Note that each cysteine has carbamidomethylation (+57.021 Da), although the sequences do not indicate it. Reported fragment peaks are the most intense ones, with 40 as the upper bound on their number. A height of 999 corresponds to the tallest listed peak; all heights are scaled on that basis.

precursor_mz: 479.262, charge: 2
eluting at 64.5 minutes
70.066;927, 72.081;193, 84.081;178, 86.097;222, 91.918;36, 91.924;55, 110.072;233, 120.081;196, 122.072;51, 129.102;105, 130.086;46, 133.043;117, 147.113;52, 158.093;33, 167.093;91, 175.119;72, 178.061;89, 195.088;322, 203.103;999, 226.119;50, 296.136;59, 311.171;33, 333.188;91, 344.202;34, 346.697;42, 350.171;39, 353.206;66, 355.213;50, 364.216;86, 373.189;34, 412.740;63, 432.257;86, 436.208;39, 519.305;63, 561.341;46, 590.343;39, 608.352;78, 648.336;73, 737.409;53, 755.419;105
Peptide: GHTKLAFPS
Match confidence: fairly high, 95%
Mods: none; Elemental formula: C44H68N12O12; Monoisotopic mass: 956.5080 Da; Intensity explained: 69%; Cleavages seen: 4 of 8; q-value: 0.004
Fragment matches:
70.066 → Imm-P
84.081 → Imm-K-NH3
86.097 → Imm-L/I
110.072 → Imm-H
120.081 → Imm-F
167.093 → a_2
195.088 → b_2
203.103 → y_2
296.136 → b_3
350.171 → y_3
519.305 → b_5-H2O
590.343 → b_6-H2O
608.352 → b_6
737.409 → b_7-H2O
755.419 → b_7

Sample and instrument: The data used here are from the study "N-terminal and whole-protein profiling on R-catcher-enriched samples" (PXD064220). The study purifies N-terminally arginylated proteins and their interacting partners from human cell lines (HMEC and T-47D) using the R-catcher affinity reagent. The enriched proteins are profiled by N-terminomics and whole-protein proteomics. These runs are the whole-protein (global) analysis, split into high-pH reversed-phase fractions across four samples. The digesting enzyme was trypsin. Acquired on Q Exactive with HCD.